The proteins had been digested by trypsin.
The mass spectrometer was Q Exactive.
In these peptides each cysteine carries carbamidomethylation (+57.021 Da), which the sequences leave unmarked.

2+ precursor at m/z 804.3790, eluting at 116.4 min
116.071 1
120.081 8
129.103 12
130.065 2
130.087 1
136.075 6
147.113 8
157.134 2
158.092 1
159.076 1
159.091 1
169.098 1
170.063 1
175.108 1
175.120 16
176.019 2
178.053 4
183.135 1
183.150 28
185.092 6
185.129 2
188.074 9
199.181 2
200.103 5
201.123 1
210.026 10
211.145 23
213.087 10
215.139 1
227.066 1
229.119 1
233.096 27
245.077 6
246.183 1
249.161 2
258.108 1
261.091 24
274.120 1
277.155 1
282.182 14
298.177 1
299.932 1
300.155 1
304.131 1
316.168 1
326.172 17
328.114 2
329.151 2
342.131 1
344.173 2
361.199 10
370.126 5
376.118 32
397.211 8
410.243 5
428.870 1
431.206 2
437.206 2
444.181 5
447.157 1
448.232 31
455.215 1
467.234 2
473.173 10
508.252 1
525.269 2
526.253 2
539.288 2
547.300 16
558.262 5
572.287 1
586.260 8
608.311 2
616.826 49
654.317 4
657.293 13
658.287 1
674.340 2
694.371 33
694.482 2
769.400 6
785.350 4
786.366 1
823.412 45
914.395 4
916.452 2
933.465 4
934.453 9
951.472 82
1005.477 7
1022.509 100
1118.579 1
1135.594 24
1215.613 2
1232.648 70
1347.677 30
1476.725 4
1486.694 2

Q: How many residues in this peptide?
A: Residues: 13.

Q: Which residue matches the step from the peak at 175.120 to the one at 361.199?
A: The interval measures 186.079 and matches tryptophan (W), residue mass 186.079.

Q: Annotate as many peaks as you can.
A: immonium F 120.081, LA-CO internal 157.134, y1-NH3 158.092, immonium W 159.091, y1 175.120, PL-CO internal 183.150, DP-CO internal 185.092, LA internal 185.129, AQ internal 200.103, PL internal 211.145, DP internal 213.087, ED-H2O internal 227.066, a2 233.096, ED internal 245.077, QE internal 258.108, b2 261.091, SW internal 274.120, PLA internal 282.182, DPL internal 326.172, EDP internal 342.131, y2-NH3 344.173, y2 361.199, b3 376.118, DPLA internal 397.211, PLAQ internal 410.243, y3-NH3 431.206, y3 448.232, EDPL internal 455.215, y7-H2O(2+) 467.234, b4 473.173, PLAQE internal 539.288, y4 547.300, a5 558.262, b5 586.260, y10-NH3(2+) 608.311, y10(2+) 616.826, b6 657.293, y11(2+) 674.340, y5 694.371, b7 785.350, y6 823.412, b8 914.395, y7-H2O 933.465, y7-NH3 934.453, y7 951.472, y8-NH3 1005.477, y8 1022.509, y9 1135.594, y10-NH3 1215.613, y10 1232.648, y11 1347.677, y12 1476.725

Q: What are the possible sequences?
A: MEDPLAQEFVSWR
Assignment confidence: firm

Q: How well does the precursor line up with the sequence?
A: Theoretical m/z 804.3798; mass error -1.0 ppm.